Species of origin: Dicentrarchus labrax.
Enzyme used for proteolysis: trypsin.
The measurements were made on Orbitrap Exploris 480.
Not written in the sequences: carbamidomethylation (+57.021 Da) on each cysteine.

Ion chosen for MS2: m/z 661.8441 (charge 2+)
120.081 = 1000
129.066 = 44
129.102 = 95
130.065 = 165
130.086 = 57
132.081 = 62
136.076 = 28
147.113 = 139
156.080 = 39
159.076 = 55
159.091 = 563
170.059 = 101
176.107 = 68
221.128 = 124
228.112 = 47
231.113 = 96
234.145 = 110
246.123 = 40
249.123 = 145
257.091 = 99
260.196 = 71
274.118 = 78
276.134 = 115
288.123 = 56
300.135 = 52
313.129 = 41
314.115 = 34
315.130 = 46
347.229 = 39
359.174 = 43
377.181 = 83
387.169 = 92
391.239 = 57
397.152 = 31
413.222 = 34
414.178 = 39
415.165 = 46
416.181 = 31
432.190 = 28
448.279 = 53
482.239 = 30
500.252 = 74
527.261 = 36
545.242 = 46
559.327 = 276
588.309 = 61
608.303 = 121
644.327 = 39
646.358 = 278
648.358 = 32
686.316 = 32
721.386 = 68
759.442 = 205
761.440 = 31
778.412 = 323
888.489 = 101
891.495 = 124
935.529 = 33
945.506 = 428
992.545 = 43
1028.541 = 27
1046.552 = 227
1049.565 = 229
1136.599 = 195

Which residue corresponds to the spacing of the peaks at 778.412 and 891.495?
A residue mass of 113.084, that of leucine or isoleucine (L/I), matches the observed gap of 113.083.

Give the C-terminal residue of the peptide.
Lysine (K)

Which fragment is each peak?
147.113 → y1 +K
234.145 → y2 +S
347.229 → y3 +I
448.279 → y4 +T
608.303 → y5 +C
721.386 → y6 +L
778.412 → y7 +G
891.495 → y8 +L
992.545 → y9 +T
1049.565 → y10 +G
1136.599 → y11 +S
274.118 → b2 +WS
432.190 → b4 +GT
129.102 → y1-H2O
130.086 → y1-NH3
313.129 → b3-H2O
414.178 → b4-H2O
527.261 → b5-H2O
246.123 → a2
159.091 → imm(W)

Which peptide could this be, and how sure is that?
WSGTLGLCTISK, secure